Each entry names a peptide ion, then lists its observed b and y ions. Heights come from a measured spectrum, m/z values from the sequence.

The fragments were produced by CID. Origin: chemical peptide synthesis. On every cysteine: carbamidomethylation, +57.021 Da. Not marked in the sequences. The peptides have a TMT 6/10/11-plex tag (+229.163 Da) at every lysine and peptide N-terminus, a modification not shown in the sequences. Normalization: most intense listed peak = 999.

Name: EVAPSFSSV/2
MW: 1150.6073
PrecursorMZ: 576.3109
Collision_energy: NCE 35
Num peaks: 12
205.118 208 y2
292.150 291 y3
359.213 42 b1
439.219 625 y4
458.281 208 b2
526.251 167 y5
529.318 999 b3
623.304 874 y6
694.341 125 y7
713.403 208 b5
860.472 708 b6
947.504 583 b7

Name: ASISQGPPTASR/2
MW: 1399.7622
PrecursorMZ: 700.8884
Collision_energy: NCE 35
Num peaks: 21
262.151 30 y2
301.207 350 b1
333.188 50 y3
388.239 529 b2
434.236 20 y4
501.323 549 b3
531.289 80 y5
550.788 20 y11^2+
588.355 400 b4
628.341 619 y6
685.363 809 y7
716.414 490 b5
773.435 999 b6
813.421 250 y8
870.488 70 b7
900.453 929 y9
1013.537 310 y10
1068.589 160 b9
1100.569 719 y11
1139.626 110 b10
1226.658 230 b11

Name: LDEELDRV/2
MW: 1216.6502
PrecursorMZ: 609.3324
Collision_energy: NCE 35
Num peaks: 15
274.187 470 y2
316.174 10 y5^2+
343.254 100 b1
389.214 20 y3
438.209 10 y7^2+
458.281 739 b2
502.298 290 y4
550.793 639 b7^2+
587.324 460 b3
631.341 160 y5
716.366 500 b4
760.384 490 y6
829.450 230 b5
875.411 170 y7
944.477 999 b6

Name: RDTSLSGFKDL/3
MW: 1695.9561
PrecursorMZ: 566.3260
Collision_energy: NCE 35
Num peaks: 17
251.153 800 b2^2+
345.193 400 b4^2+
401.735 400 b5^2+
445.251 800 b6^2+
473.761 800 b7^2+
501.298 999 b2
504.800 200 y7^2+
547.296 600 b8^2+
548.316 800 y8^2+
604.387 800 y3
725.925 600 b9^2+
751.455 400 y4
783.438 200 b10^2+
802.462 400 b5
808.477 600 y5
895.509 600 y6
1196.672 400 y9

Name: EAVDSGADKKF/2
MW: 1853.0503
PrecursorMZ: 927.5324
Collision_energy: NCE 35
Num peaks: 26
359.213 130 b1
430.250 130 b2
523.344 70 y2
529.318 120 b3
533.837 10 y5^2+
562.347 40 y6^2+
605.863 599 y7^2+
644.345 829 b4
663.377 50 y8^2+
666.364 70 b9^2+
712.911 50 y9^2+
731.377 80 b5
748.430 220 y10^2+
788.399 60 b6
844.993 609 b10^2+
859.436 80 b7
880.602 999 y3
974.463 819 b8
995.629 80 y4
1066.666 40 y5
1123.688 100 y6
1210.720 779 y7
1325.747 160 y8
1331.721 60 b9
1424.815 70 y9
1495.852 90 y10

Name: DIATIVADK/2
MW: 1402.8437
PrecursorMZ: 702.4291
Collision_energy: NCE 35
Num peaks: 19
331.208 10 y4^2+
345.197 320 b1
376.276 999 y1
458.281 240 b2
473.792 20 y7^2+
491.303 160 y2
529.318 280 b3
530.334 50 y8^2+
562.340 350 y3
630.366 270 b4
661.408 519 y4
743.450 340 b5
774.492 200 y5
842.518 320 b6
875.540 230 y6
913.556 140 b7
946.577 360 y7
1028.583 719 b8
1059.661 170 y8

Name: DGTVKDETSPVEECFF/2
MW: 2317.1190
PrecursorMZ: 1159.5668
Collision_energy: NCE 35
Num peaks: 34
345.197 90 b1
402.219 20 b2
473.185 70 y3
503.266 40 b3
602.335 110 b4
652.859 30 b8^2+
696.375 60 b9^2+
731.271 40 y5
744.901 90 b10^2+
794.435 539 b11^2+
830.339 40 y6
858.956 589 b12^2+
908.437 100 y13^2+
923.478 559 b13^2+
927.392 370 y7
958.961 200 y14^2+
959.593 220 b5
987.472 100 y15^2+
1003.493 879 b14^2+
1014.424 170 y8
1074.620 859 b6
1077.027 999 b15^2+
1115.471 350 y9
1203.662 160 b7
1244.514 130 y10
1304.710 220 b8
1359.541 20 y11
1391.742 380 b9
1488.795 30 b10
1587.863 180 b11
1716.906 170 b12
1815.867 10 y13
1845.948 60 b13
1973.936 150 y15

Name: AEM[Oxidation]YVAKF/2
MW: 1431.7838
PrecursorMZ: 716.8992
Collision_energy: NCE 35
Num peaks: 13
301.207 150 b1
430.250 370 b2
523.344 200 y2
577.285 90 b3
594.381 340 y3
634.360 999 b7^2+
693.450 210 y4
740.349 100 b4
839.417 170 b5
856.513 230 y5
910.454 110 b6
1003.548 140 y6
1132.591 90 y7

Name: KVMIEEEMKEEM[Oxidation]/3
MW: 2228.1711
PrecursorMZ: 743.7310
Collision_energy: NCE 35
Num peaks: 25
294.218 71 b1^2+
343.752 178 b2^2+
409.272 464 b3^2+
465.814 321 b4^2+
530.335 428 b5^2+
587.428 71 b1
594.857 642 b6^2+
650.286 36 y8^2+
659.378 999 b7^2+
686.497 107 b2
706.828 36 y9^2+
724.898 357 b8^2+
781.396 143 y4
817.537 71 b3
903.527 571 b9^2+
912.437 178 y5
930.621 107 b4
968.049 285 b10^2+
1032.570 392 b11^2+
1041.479 143 y6
1059.664 36 b5
1170.522 71 y7
1188.706 36 b6
1299.565 71 y8
1412.649 36 y9

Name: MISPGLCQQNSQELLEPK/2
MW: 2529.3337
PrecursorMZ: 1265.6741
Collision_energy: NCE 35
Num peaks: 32
361.211 20 b1
376.276 70 y1
473.328 999 y2
474.295 260 b2
561.327 240 b3
602.371 170 y3
643.861 20 y9^2+
658.380 30 b4
707.891 10 y10^2+
715.401 180 b5
771.920 20 y11^2+
828.485 260 b6
936.988 20 y14^2+
957.582 90 y6
985.514 250 y15^2+
988.516 100 b7
1029.030 30 y16^2+
1085.640 50 y7
1116.574 110 b8
1172.672 140 y8
1244.633 130 b9
1286.715 80 y9
1358.676 110 b10
1414.774 70 y10
1445.708 80 b11
1542.833 80 y11
1573.766 80 b12
1702.809 220 b13
1815.893 160 b14
1872.969 50 y14
1928.977 240 b15
1970.021 240 y15

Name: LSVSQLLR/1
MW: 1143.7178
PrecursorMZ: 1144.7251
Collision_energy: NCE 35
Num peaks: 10
343.254 40 b1
401.287 10 y3
430.286 110 b2
529.355 170 b3
616.378 160 y5
715.446 40 y6
744.445 569 b5
802.478 40 y7
857.529 999 b6
970.613 969 b7

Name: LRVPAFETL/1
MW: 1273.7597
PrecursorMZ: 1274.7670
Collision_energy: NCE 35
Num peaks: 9
499.355 220 b2
598.424 120 b3
677.350 50 y6
766.514 60 b5
776.419 30 y7
913.582 130 b6
932.520 70 y8
1042.625 999 b7
1143.672 210 b8

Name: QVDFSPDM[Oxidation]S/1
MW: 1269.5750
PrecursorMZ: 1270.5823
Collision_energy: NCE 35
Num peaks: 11
358.229 30 b1
457.297 100 b2
465.165 20 y4
552.197 10 y5
572.324 699 b3
719.393 390 b4
806.425 909 b5
903.477 20 b6
913.361 20 y8
1018.504 999 b7
1165.540 180 b8